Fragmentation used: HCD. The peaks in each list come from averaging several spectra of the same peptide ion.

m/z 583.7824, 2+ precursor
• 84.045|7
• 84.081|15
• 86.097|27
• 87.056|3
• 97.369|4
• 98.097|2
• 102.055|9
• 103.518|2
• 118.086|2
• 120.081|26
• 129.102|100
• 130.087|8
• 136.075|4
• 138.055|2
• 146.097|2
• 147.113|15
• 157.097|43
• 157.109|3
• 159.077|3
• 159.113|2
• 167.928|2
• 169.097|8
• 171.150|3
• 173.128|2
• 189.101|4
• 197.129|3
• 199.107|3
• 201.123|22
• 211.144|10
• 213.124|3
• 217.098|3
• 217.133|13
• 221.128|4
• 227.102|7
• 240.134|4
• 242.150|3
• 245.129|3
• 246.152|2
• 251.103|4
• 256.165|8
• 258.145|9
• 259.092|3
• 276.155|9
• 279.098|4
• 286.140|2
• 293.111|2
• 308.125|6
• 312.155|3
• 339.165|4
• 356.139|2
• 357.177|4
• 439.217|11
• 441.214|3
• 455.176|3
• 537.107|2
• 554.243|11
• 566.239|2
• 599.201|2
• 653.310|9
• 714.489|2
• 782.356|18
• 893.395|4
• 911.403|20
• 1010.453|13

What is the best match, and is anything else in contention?
GVVEEVDYEK, 99%

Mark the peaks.
m/z 147.113: y1
m/z 276.155: y2
m/z 439.217: y3
m/z 554.243: y4
m/z 653.310: y5
m/z 782.356: y6
m/z 911.403: y7
m/z 1010.453: y8
m/z 157.097: b2
m/z 256.165: b3
m/z 130.087: y1-NH3
m/z 258.145: y2-H2O
m/z 893.395: y7-H2O
m/z 129.102: a2
m/z 251.103: int(DY-CO)
m/z 259.092: int(EE)
m/z 279.098: int(DY)
m/z 293.111: int(YE)
m/z 84.045: imm E-H2O
m/z 84.081: imm K-NH3
m/z 102.055: imm E
m/z 136.075: imm Y